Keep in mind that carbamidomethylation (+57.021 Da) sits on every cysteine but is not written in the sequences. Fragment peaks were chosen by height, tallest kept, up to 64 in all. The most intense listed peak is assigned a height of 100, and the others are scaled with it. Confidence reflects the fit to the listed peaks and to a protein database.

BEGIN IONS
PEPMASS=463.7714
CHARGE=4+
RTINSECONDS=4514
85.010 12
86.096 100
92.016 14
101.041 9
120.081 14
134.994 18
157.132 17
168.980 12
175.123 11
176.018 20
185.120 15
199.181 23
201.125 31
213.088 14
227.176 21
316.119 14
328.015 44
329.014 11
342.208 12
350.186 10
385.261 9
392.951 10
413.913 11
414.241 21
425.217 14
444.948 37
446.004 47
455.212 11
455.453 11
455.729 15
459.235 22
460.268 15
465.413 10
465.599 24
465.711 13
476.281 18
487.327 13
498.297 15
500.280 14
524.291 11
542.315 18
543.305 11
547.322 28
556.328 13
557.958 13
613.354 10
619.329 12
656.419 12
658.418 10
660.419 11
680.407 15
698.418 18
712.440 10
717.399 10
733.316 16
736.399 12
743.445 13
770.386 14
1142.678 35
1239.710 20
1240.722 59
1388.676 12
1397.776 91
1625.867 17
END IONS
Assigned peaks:
1142.678,y9
1239.710,y10 +P
413.913,y10+++
1397.776,y12 +SA
1625.867,y14 +DL
227.176,b2 +LL
342.208,b3 +D
542.315,b5 +LS
613.354,b6 +A
414.241,y3-H2O
199.181,a2
86.096,immonium L/I
Match: LLDLSAPDIIVRNEKR
Confidence: fairly high
Could also be: none found
Mass error: -0.7 ppm
Explained intensity: 31%
Backbone bonds with an ion: 6 of 15
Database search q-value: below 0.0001
Neutral mass: 1851.056 Da

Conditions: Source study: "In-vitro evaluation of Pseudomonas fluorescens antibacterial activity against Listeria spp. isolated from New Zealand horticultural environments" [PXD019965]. In terms of species, the sample is from Pseudomonas fluorescens. Sample conditions: material: cells; medium: BHI broth; time: 24 h growth; extract: whole-cell lysate, tryptic digest. Proteins were digested with trypsin. Mass spectrometer: TripleTOF 6600.